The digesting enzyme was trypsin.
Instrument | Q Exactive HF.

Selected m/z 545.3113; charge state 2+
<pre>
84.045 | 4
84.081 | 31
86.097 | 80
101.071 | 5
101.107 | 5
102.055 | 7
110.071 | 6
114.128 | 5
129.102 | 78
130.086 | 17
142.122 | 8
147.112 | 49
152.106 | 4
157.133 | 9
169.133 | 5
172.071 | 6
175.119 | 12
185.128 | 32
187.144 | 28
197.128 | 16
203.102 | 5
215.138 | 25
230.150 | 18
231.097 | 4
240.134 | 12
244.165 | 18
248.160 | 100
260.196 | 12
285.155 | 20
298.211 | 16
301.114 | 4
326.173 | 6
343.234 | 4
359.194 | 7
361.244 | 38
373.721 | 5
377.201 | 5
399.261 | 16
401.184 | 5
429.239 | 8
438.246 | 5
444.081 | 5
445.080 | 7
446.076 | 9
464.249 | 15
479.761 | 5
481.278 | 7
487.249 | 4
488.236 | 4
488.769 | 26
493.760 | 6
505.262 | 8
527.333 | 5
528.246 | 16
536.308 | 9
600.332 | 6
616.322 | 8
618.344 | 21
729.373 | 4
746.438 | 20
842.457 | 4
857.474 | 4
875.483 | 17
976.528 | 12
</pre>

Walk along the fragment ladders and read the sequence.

Taking the precursor at m/z 545.3113 with its charge of 2+, we get a neutral mass of 1088.608 Da.

y-ion ladder, read starting at the C-terminus, from H2O plus a proton (19.018):
y1 147.112: +128.094 = K
y2 248.160: +101.048 = T
y3 377.201: +129.041 = E
y4 505.262: +128.061 = Q
y5 618.344: +113.082 = L/I
y6 746.438: +128.094 = K
y7 875.483: +129.045 = E
y8 976.528: +101.045 = T
Going from the last y ion to the whole peptide (MH+): 113.09 = L/I

Reading the b ions from the N-terminus, with a proton (1.007) as the start:
b2 215.138: +214.131 = perhaps L/I + T (order unknown)
b 842.457: +627.319 = an unread stretch
Step from the last b ion to MH+ less water: 229.15 = perhaps K + T (order unknown)

We match the spectrum to LTEKLQETK, calculated mass 1088.608 Da. Note that the steps do not separate L from I.

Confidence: high
Annotation: 84.045: E-H2O immonium; 84.081: K-NH3 immonium; 86.097: L/I immonium; 101.071: Q immonium; 101.107: K immonium; 102.055: E immonium; 129.102: y1-H2O; 130.086: y1-NH3; 147.112: y1; 187.144: a2; 197.128: b2-H2O; 203.102: internal TE-CO; 215.138: b2; 230.150: y2-H2O; 231.097: internal TE; 248.160: y2; 326.173: b3-H2O; 359.194: y3-H2O; 373.721: y6 2+; 377.201: y3; 429.239: y7-H2O 2+; 438.246: y7 2+; 479.761: y8-H2O 2+; 487.249: y4-H2O; 488.236: y4-NH3; 488.769: y8 2+; 505.262: y4; 536.308: p-H2O 2+; 600.332: y5-H2O; 618.344: y5; 746.438: y6; 842.457: b7; 857.474: y7-H2O; 875.483: y7; 976.528: y8